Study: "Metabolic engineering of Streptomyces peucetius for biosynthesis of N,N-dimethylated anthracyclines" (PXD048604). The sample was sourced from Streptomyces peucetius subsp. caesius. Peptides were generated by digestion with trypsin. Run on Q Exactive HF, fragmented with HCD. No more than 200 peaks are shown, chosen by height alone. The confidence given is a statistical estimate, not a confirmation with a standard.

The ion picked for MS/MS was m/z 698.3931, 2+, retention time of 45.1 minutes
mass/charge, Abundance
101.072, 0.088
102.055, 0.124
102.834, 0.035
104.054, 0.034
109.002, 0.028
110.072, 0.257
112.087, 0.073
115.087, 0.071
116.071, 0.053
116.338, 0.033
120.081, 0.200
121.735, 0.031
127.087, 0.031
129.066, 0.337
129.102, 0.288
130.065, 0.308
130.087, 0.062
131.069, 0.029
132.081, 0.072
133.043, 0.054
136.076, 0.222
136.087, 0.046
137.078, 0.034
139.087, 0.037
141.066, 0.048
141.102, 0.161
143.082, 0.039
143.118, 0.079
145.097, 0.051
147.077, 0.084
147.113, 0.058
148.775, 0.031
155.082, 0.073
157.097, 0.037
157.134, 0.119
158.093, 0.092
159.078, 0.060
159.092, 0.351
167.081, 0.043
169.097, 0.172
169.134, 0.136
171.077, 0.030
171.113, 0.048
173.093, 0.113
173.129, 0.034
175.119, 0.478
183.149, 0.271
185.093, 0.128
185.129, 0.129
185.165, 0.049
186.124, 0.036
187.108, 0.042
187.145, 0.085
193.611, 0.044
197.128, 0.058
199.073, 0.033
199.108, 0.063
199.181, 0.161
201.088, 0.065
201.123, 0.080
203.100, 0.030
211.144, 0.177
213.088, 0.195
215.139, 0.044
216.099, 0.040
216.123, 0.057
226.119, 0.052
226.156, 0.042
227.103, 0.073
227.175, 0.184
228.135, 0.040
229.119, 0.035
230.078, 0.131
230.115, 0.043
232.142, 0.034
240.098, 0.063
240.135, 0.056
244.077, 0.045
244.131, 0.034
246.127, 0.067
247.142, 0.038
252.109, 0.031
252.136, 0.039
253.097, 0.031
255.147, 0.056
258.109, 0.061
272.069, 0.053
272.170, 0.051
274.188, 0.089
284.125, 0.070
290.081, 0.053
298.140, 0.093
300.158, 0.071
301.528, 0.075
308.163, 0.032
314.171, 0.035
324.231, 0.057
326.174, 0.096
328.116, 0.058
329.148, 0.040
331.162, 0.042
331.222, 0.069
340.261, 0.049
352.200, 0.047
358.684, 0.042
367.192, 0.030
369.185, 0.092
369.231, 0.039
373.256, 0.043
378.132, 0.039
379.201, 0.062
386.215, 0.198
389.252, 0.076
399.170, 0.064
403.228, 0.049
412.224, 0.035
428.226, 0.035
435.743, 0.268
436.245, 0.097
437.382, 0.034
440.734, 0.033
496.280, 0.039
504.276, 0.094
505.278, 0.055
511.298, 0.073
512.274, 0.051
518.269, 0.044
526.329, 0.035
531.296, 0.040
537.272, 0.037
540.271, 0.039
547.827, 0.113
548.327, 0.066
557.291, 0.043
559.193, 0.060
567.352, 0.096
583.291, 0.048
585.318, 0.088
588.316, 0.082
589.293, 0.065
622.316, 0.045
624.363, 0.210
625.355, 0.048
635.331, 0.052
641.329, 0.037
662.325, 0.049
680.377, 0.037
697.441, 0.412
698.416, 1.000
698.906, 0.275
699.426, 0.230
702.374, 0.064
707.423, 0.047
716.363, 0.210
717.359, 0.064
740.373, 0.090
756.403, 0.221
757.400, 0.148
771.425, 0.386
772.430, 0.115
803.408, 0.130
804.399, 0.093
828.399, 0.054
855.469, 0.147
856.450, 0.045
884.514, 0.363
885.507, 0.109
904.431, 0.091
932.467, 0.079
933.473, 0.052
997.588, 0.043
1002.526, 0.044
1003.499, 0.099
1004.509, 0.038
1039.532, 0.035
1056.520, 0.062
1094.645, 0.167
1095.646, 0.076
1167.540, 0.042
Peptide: VSDPIIFGH[Carbamidomethyl]VVR
Confidence: leaning, 70%
Measured neutral mass: 1394.772 Da
What each peak is: 110.07 immonium H, 112.09 immonium R-NH3, 120.08 immonium F, 158.09 y1-NH3, 169.10 b2-H2O, 175.12 y1, 187.11 b2, 274.19 y2, 284.13 b3-H2O, 324.23 internal PII, 373.26 y3, 386.22 y6++, 512.27 b5, 547.83 y9++, 548.33 y9++ iso1, 624.36 y5, 625.36 b6, 771.43 y6, 772.43 y6 iso1, 884.51 y7, 997.59 y8, 1094.65 y9, 1095.65 y9 iso1